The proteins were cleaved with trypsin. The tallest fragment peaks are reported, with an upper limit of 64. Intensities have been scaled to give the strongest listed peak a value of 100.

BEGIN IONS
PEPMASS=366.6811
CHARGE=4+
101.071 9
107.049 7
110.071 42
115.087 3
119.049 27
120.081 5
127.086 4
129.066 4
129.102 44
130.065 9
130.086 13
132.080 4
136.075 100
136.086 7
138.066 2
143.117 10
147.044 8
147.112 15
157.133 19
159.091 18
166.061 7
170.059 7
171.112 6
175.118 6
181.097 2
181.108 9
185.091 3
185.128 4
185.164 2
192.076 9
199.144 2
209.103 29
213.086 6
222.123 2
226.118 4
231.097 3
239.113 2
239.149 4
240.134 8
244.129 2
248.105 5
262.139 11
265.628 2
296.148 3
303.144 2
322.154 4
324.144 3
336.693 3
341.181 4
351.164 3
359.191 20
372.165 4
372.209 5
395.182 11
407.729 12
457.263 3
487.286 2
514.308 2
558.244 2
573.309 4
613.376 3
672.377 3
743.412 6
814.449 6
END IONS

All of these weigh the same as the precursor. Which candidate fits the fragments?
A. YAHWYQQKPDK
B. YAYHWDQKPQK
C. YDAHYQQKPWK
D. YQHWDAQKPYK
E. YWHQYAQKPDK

Best fit: A

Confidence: near certain
Annotation: Q immonium = 101.071, H immonium = 110.071, y1-H2O = 129.102, y1-NH3 = 130.086, Y immonium = 136.075, y1 = 147.112, W immonium = 159.091, internal-AH-CO = 181.108, internal-PD-CO = 185.091, internal-AH = 209.103, internal-PD = 213.086, y2-H2O = 244.129, y2 = 262.139, internal-HW-CO = 296.148, internal-HW = 324.144, y3-H2O = 341.181, y3 = 359.191, b3 = 372.165, y6^2 = 372.209, internal-AHW = 395.182, y4 = 487.286, b4 = 558.244